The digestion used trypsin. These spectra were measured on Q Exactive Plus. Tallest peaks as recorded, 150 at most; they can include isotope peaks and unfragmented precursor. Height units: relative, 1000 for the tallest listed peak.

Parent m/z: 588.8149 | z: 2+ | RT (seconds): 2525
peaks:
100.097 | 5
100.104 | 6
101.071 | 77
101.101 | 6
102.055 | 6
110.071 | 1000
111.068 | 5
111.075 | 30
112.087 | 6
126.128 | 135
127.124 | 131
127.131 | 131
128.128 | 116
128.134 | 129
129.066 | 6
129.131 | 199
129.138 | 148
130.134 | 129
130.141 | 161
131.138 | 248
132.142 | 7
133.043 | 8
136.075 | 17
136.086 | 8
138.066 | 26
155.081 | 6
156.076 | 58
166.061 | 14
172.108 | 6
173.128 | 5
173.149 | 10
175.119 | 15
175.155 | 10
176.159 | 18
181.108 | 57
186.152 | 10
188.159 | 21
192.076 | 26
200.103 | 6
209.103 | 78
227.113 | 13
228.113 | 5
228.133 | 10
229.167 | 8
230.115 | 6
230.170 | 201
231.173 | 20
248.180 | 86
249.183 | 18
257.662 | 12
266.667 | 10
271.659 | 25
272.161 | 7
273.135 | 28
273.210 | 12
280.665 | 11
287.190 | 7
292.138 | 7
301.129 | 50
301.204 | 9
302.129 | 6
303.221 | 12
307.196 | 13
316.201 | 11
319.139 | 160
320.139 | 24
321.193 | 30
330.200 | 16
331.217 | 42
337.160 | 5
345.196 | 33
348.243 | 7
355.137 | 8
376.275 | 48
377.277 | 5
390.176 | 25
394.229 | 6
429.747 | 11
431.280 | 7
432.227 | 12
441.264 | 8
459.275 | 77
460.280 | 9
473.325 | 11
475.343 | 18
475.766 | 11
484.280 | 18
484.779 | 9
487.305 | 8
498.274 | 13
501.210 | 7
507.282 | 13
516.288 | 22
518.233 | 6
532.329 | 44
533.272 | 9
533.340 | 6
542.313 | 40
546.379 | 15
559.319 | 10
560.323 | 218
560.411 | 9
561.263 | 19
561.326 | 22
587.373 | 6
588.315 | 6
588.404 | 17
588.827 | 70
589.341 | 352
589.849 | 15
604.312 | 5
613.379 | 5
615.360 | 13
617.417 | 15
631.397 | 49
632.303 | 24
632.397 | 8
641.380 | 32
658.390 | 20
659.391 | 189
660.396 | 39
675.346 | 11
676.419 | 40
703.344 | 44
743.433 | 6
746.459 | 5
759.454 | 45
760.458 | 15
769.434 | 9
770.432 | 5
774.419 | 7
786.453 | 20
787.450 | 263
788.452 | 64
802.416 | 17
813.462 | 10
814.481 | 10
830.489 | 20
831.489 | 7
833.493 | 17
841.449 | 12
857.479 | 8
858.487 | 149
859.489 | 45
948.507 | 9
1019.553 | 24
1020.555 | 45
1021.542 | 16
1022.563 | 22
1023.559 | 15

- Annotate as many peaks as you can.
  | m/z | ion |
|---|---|
| 319.14 | y2 +HY |
| 390.18 | y3 +A |
| 518.23 | y4 +Q |
| 331.22 | b1 +(+229.16)-T |
| 459.28 | b2 +Q |
| 560.32 | b3 +T |
| 659.39 | b4 +V |
| 787.45 | b5 +Q |
| 858.49 | b6 +A |
| 498.27 | b7++ +H |
| 301.13 | y2-H2O |
| 501.21 | y4-NH3 |
| 441.26 | b2-H2O |
| 542.31 | b3-H2O |
| 641.38 | b4-H2O |
| 769.43 | b5-H2O |
| 303.22 | a1 |
| 431.28 | a2 |
| 532.33 | a3 |
| 631.40 | a4 |
| 759.45 | a5 |
| 830.49 | a6 |
| 172.11 | int(QA-CO) |
| 181.11 | int(AH-CO) |
| 200.10 | int(QA) |
| 209.10 | int(AH) |
| 228.13 | int(VQ) |
| 230.12 | int(QT) |
| 337.16 | int(QAH) |
| 101.07 | Q immonium |
| 110.07 | H immonium |
| 136.08 | Y immonium |
| 230.17 | cleaved tag |
| 126.13 | reporter |
| 127.12 | reporter |
| 127.13 | reporter |
| 128.13 | reporter |
| 128.13 | reporter |
| 129.13 | reporter |
| 129.14 | reporter |
| 130.13 | reporter |
| 130.14 | reporter |
| 131.14 | reporter |
| 111.08 | H immonium isotope |
| 132.14 | reporter isotope |
| 231.17 | cleaved tag isotope |
| 302.13 | y2-H2O isotope |
| 320.14 | y2 isotope |
| 460.28 | b2 isotope |
| 561.33 | b3 isotope |
| 632.40 | a4 isotope |
| 660.40 | b4 isotope |
| 760.46 | a5 isotope |
| 770.43 | b5-H2O isotope |
| 788.45 | b5 isotope |
| 831.49 | a6 isotope |
| 859.49 | b6 isotope |

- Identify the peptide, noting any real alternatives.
  (+229.16)-TQTVQAHY (confident)

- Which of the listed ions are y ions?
  y2, y3 and y4.